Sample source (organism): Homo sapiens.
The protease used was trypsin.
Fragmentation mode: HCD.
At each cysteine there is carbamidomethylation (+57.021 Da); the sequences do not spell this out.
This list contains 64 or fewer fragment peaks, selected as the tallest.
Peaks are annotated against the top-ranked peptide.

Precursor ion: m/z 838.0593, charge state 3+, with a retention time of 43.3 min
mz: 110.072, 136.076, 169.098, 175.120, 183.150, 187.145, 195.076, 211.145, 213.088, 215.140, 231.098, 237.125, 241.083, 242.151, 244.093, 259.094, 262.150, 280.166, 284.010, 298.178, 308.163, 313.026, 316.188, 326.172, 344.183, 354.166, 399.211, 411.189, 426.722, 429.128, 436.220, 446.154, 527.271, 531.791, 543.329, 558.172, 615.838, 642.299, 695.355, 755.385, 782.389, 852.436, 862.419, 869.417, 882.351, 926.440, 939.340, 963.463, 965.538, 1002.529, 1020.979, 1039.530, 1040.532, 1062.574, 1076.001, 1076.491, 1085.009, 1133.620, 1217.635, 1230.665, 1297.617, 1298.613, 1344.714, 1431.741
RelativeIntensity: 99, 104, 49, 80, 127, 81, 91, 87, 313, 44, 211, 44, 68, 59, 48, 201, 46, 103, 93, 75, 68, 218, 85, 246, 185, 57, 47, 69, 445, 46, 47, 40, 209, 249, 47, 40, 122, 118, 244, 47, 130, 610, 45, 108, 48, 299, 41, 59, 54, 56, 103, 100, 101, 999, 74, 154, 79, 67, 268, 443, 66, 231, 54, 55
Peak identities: {"H immonium": 110.072, "Y immonium": 136.076, "internal-PA": 169.098, "y1": 175.120, "internal-PL-CO": 183.150, "internal-TL-CO": 187.145, "internal-PL": 211.145, "b2-H2O": 213.088, "internal-TL": 215.140, "b2": 231.098, "internal-LQ": 242.151, "internal-QD": 244.093, "y2": 262.150, "a3": 316.188, "b3-H2O": 326.172, "b3": 344.183, "y3": 399.211, "y7(2+)": 426.722, "internal-QDSD": 446.154, "y4": 527.271, "y9(2+)": 531.791, "y11(2+)": 615.838, "y5": 642.299, "y6": 755.385, "y7": 852.436, "y15(2+)": 862.419, "y17(2+)": 963.463, "y18(2+)": 1020.979, "y9": 1062.574, "y19-H2O(2+)": 1076.001, "y19-NH3(2+)": 1076.491, "y19(2+)": 1085.009, "y10": 1133.620, "y11": 1230.665, "y12": 1344.714, "y13": 1431.741}
Peptide: [Acetyl]-STLQDSDEYSNPAPLPLDQHSR [confident, 99%]
Mods: acetylation on the N-terminus; Elemental formula: C106H162N30O41; Calculated monoisotopic mass: 2511.1514 Da; Mass error: +1.9 ppm; Matched intensity: 66%; Bonds covered: 17 of 21; Protein's organism: Homo sapiens; Observed mass: 2511.156 Da; Residues whose order the peaks leave open: S1-T2, S6-D7, E8-Y9, P14-L15